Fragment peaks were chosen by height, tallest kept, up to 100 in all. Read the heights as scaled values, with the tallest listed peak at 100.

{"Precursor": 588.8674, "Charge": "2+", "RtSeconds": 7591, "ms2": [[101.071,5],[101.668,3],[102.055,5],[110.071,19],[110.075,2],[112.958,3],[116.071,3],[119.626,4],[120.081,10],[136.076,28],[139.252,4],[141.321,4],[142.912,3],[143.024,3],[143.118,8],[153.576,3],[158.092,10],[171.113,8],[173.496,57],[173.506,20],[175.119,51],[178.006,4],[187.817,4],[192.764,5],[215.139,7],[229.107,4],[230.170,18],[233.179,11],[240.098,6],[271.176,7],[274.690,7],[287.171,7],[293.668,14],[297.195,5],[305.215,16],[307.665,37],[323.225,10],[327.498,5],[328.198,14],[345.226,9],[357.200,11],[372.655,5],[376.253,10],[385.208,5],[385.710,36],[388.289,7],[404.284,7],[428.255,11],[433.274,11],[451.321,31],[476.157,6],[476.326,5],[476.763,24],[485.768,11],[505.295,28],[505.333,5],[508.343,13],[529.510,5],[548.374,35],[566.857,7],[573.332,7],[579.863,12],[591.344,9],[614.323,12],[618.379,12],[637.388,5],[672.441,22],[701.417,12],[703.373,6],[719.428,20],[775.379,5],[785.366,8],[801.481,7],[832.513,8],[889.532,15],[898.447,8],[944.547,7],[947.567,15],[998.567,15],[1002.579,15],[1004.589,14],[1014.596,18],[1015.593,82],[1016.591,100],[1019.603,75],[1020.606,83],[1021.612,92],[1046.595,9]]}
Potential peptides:
* [TMTpro]-AELTLGLR - 99%
Elemental formula: C46[13C]7H94N12[15N]2O15; Calculated mass: 1175.7199 Da; Precursor mass error: +0.3 ppm; Bonds covered: 7 of 7; Protein match: Smoothelin (Smtn, Q921U8); Position in protein: 484-491; Observed mass: 1175.720 Da
Peak annotations: imm. E 102.055 | y1-17 158.092 | y1 175.119 | y2-17 271.176 | whole tag 305.215 | y3-17 328.198 | y3 345.226 | b1 376.253 | b2 505.295 | precursor-18^2+ 579.863 | b3 618.379 | y6 672.441 | b4-18 701.417 | b4 719.428 | y7 801.481 | b5 832.513 | b6 889.532

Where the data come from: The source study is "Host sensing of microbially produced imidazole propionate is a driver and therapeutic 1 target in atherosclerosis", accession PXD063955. The origin of the sample is Mus musculus. Digested with trypsin. Measured on Orbitrap Fusion (HCD).